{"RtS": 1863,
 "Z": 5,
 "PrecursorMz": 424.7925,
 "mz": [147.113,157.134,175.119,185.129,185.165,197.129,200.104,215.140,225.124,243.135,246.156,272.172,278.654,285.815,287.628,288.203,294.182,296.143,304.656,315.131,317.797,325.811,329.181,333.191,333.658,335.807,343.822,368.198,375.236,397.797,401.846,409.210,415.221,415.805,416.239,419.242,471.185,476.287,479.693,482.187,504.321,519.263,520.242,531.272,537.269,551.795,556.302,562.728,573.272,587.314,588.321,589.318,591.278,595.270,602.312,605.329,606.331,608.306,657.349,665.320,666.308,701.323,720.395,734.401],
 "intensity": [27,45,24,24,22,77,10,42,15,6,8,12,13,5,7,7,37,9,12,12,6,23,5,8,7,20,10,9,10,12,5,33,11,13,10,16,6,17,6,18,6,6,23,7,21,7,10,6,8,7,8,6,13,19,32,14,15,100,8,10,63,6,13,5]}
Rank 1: ENHGQADHSPSMTATHFPR
Estimated confidence: high
Formula: C88H130N30O30S | Mass error: -1.3 ppm | Precursor neutral mass: 2118.926 Da | Residues the ladder does not order: E1-M12, T13-A14
Labelled peaks: y(1) (175.119) | y(2) (272.172) | y(4)^2+ (278.654) | y(5)^2+ (329.181) | y(7)^2+ (415.221) | y(3) (419.242) | b(9)-H2O^2+ (479.693) | y(4) (556.302) | y(5) (657.349)

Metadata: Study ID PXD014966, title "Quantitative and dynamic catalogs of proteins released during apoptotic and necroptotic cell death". Species sampled: Homo sapiens. The sample: time: 7 h; method: label-free. Protein digestion was performed with trypsin. The fragmentation method was HCD.